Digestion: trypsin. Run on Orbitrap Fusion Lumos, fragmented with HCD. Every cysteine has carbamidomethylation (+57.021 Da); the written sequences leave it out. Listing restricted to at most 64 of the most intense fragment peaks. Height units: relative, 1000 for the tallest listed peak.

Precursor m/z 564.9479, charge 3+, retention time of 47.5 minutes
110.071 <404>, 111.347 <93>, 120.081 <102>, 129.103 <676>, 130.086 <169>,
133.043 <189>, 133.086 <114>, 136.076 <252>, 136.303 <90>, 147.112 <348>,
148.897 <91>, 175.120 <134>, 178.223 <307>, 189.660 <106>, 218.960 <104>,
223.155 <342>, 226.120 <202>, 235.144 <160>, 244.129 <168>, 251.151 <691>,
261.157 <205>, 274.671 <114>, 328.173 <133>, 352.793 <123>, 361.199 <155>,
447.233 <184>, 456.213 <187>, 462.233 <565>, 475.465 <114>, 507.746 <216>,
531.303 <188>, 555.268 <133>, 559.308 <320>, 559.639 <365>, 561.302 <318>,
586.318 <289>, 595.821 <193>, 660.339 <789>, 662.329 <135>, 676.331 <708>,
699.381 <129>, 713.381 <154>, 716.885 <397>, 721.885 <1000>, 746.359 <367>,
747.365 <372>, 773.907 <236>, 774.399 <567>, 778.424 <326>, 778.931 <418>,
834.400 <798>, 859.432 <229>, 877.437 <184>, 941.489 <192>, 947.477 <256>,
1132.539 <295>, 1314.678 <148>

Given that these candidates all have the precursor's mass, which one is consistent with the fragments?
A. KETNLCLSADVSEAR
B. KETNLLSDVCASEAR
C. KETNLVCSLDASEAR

Candidate A.

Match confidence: 0.99
Peak identities: immonium C(cam) at 133.043, y1 at 175.120, b4-NH3 at 456.213, y4 at 462.233, y5 at 561.302, b5 at 586.318, y6 at 676.331, b6 at 746.359, y7 at 747.365, y8 at 834.400, b7 at 859.432, y9 at 947.477, b10 at 1132.539